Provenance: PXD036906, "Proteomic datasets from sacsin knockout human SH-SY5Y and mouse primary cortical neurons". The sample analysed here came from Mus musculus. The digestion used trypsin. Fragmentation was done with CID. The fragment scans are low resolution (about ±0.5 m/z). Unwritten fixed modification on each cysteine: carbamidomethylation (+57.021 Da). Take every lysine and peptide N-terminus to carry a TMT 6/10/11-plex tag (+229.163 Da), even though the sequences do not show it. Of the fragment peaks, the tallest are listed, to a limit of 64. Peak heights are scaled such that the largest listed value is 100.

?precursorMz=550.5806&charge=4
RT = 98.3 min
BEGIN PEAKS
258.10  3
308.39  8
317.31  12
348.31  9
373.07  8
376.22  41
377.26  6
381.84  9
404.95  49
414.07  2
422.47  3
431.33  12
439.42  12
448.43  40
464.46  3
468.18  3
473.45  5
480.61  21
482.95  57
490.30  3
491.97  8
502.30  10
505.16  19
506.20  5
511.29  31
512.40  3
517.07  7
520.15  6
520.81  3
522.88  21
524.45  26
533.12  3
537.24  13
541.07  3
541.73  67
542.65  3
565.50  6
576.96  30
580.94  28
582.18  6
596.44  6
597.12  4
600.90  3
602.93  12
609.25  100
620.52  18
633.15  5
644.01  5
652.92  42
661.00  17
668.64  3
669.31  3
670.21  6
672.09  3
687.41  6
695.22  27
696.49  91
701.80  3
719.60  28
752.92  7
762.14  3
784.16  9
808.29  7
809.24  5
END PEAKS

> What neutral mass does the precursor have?
Neutral mass: 2198.293 Da; formula: (m/z − 1.00728) × 4.

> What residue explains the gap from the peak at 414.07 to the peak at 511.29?
A difference of 97.22 is observed; it matches proline (P), residue mass 97.05.

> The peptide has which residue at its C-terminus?
K = lysine.

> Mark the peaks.
m/z 376.22: y1+ +K
m/z 505.16: y2+ +E
m/z 633.15: y3+ +Q
m/z 317.31: y3++
m/z 381.84: y4++ +E
m/z 431.33: y5++ +V
m/z 480.61: y6++ +V
m/z 524.45: y7++ +S
m/z 580.94: y8++ +I
m/z 609.25: y9++ +G
m/z 652.92: y10++ +S
m/z 696.49: y11++ +S
m/z 752.92: y12++ +I
m/z 414.07: b2+ +IA
m/z 511.29: b3+ +P
m/z 695.22: b5+ +AL
m/z 348.31: b5++
m/z 491.97: b8++ +ISS
m/z 576.96: b10++ +GI
m/z 620.52: b11++ +S
m/z 719.60: b13++ +VV
m/z 784.16: b14++ +E
m/z 482.95: b8-H2O++
m/z 661.00: b12-H2O++
m/z 377.26: y1+ isotope
m/z 506.20: y2+ isotope
m/z 512.40: b3+ isotope

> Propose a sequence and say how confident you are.
IAPALISSGISVVEQEK 0.99

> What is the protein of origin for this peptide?
Gamma-enolase (Eno2, P17183), residues 73 to 89.

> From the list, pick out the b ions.
b2, b3, b5, b8, b10, b11, b13 and b14.

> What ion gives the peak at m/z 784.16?
m/z 784.16 = b14++; the first 14 residues (IAPALISSGISVVE), charge 2+.

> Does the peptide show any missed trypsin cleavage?
None.